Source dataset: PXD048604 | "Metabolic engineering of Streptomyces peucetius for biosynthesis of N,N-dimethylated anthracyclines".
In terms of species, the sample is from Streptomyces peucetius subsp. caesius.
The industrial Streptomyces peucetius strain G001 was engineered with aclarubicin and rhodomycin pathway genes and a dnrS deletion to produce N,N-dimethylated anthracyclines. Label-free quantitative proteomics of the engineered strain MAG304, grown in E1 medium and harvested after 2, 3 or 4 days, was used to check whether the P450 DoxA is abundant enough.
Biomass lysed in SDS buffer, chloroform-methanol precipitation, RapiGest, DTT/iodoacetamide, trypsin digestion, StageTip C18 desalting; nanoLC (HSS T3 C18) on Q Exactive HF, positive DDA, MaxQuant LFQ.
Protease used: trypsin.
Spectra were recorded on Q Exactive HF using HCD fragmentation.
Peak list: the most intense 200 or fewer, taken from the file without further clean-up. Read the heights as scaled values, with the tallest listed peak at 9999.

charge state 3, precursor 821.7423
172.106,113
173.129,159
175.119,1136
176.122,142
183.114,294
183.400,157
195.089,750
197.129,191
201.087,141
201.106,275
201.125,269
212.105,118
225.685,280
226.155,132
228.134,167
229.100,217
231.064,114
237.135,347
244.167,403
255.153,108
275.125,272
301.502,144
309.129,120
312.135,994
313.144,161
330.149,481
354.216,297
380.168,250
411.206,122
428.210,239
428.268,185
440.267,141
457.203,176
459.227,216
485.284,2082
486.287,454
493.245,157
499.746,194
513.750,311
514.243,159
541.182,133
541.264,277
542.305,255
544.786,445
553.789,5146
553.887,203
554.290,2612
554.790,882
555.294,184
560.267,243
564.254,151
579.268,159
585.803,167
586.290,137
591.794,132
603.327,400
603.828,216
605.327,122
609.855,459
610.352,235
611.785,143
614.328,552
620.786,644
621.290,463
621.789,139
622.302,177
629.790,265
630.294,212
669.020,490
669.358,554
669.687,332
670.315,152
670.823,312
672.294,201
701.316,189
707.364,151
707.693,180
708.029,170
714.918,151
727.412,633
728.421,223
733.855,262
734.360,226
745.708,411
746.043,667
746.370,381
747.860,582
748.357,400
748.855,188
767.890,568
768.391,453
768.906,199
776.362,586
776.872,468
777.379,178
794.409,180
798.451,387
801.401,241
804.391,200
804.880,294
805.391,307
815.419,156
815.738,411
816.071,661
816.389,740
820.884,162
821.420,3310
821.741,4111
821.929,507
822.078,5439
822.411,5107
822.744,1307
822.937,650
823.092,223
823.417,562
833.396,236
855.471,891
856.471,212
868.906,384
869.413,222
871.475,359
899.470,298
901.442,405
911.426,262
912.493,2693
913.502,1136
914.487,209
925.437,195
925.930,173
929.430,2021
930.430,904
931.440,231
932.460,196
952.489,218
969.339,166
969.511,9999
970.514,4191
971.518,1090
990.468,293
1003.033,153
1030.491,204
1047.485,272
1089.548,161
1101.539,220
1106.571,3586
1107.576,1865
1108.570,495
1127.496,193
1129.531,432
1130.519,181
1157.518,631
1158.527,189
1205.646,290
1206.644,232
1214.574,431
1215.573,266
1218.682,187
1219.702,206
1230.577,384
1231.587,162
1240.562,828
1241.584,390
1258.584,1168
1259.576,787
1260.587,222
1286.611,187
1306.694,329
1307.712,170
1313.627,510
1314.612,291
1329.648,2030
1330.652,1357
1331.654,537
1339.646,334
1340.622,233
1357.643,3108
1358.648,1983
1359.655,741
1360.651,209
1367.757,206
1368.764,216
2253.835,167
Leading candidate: IDDDGRGSLPMTVHGGGALEGGPVR (confidence 99%)
Mods: none | Molecular formula: C102H167N33O36S | Precursor error: +3.2 ppm
Fragment ions: 969.511 = y11; 822.078 = p 3+ 13C; 553.789 = y12 2+; 822.411 = p 3+ 13C2; 970.514 = y11 13C; 821.741 = p 3+; 1106.571 = y12; 1357.643 = b13; 912.493 = y10; 554.290 = y12 2+ 13C; 485.284 = y5; 1329.648 = a13; 929.430 = b9; 1358.648 = b13 13C; 1107.576 = y12 13C; 1330.652 = a13 13C; 822.744 = p 3+ 13C3; 1258.584 = b12; 175.119 = y1; 913.502 = y10 13C; 971.518 = y11 13C2; 930.430 = b9 13C; 855.471 = y9; 554.790 = y12 2+ 13C2; 1240.562 = b12-H2O; 195.089 = internal-HG; 1359.655 = b13 13C2; 746.043 = y23 3+ 13C; 816.071 = p-H2O 3+ 13C; 620.786 = b12-H2O 2+; 727.412 = y7; 1157.518 = b11; 776.362 = b15 2+; 747.860 = b14 2+; 767.890 = y16 2+; 614.328 = y6; 1331.654 = a13 13C2; 1108.570 = y12 13C2; 330.149 = internal-PMT; 621.290 = b12-H2O 2+ 13C; 486.287 = y5 13C; 768.391 = y16 2+ 13C; 544.786 = y12-H2O 2+; 1129.531 = a11; 815.738 = p-H2O 3+; 745.708 = y23 3+; 901.442 = a9; 603.327 = y13 2+; 748.357 = b14 2+ 13C; 798.451 = y8; 868.906 = b18 2+; 1230.577 = a12; 746.370 = y23 3+ 13C2; 237.135 = internal-VH; 1339.646 = b13-H2O; 1306.694 = y14; 670.823 = b13-NH3 2+; 513.750 = b10 2+; 354.216 = y3-NH3; 804.880 = b16 2+; 1205.646 = y13; 201.106 = internal-PM-CO; 201.125 = a2; 629.790 = b12 2+; 911.426 = b9-H2O; 833.396 = b17 2+; 1340.622 = b13-NH3; 1206.644 = y13 13C; 931.440 = b9 13C2; 728.421 = y7 13C; 869.413 = b18 2+ 13C; 952.489 = y11-NH3; 229.100 = internal-PM; 603.828 = y13 2+ 13C; 630.294 = b12 2+ 13C; 856.471 = y9 13C; 1360.651 = b13 13C3; 672.294 = b6; 925.437 = b19 2+; 197.129 = internal-PV; 1158.527 = b11 13C; 748.855 = b14 2+ 13C2; 428.268 = y4; 555.294 = y12 2+ 13C3; 707.693 = y22 3+ 13C; 708.029 = y22 3+ 13C2; 1231.587 = a12 13C; 1089.548 = y12-NH3; 579.268 = b11 2+; 815.419 = y17-H2O 2+; 1003.033 = y21 2+; 670.315 = b13-H2O 2+; 707.364 = y22 3+; 176.122 = y1 13C; 621.789 = b12-H2O 2+ 13C2; 309.129 = internal-HGGG; 212.105 = internal-GGP; 231.064 = internal-DD